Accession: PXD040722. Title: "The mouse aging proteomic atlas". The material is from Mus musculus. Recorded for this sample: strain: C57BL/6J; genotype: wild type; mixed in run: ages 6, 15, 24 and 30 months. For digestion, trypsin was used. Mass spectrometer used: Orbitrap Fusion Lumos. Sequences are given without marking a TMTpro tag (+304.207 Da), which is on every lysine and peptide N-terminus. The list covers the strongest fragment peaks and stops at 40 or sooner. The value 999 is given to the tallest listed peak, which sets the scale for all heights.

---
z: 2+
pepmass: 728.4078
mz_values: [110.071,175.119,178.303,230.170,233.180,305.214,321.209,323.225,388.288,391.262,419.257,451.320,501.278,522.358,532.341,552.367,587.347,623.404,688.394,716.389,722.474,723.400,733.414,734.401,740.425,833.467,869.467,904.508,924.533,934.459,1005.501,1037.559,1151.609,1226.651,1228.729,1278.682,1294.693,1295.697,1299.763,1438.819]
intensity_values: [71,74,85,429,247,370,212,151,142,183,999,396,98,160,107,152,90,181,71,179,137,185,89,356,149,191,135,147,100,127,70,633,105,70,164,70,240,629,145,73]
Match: NPAEW[Dioxidation]AK (prob. 0.90)
Modifications: dioxidation on W5
Error: -0.3 ppm
Share of listed intensity explained: 46%
Cleavages seen: 5 of 6
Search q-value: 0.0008
Precursor neutral mass: 1454.801 Da
Residues whose order the peaks leave open: P2-A3
Fragment annotation: cleaved tag = 305.214; a1 = 391.262; b1 = 419.257; y1 = 451.320; y2 = 522.358; b3 = 587.347; a4 = 688.394; b4 = 716.389; y3-NH3 = 723.400; y3 = 740.425; y4 = 869.467; b5 = 934.459; b6 = 1005.501; y6 = 1037.559